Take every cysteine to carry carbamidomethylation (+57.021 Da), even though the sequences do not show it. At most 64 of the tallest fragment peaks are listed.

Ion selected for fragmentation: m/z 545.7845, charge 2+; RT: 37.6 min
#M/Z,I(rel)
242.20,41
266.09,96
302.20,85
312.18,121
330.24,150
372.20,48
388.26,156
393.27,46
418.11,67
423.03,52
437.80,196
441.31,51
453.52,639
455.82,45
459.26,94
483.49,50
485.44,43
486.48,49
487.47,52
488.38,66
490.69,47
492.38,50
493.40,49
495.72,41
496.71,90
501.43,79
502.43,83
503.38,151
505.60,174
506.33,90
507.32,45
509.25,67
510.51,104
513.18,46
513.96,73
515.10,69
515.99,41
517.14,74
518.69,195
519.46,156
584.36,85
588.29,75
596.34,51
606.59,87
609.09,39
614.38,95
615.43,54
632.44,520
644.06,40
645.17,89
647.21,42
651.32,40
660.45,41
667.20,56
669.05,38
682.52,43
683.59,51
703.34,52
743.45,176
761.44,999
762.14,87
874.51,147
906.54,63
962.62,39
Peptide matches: {"[+27.9949]-STIEEDLKK": "fairly confident, 85%"}
Molecular formula: C46H79N11O19
Calculated monoisotopic mass: 1089.5554 Da
Precursor mass error: -0.8 ppm
Intensity explained: 46%
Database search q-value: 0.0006
Observed mass: 1089.554 Da
Peak annotations: 388.26 = y3 | 503.38 = y4 | 632.44 = y5 | 761.44 = y6 | 874.51 = y7 | 437.80 = y7^2 | 488.38 = y8^2 | 330.24 = b3 | 459.26 = b4 | 588.29 = b5 | 703.34 = b6 | 485.44 = y4-18 | 614.38 = y5-18 | 743.45 = y6-18 | 312.18 = b3-18 | 441.31 = b4-18 | 302.20 = a3

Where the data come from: The study's record names Mus musculus and Rattus norvegicus. Experimental condition: material: brain membrane fraction; treatment: affinity purification with anti-RTN4R; method: Orbitrap Elite, CID top10. The peptides result from digestion with trypsin. Fragments were measured at unit resolution, so match them within 0.5 m/z.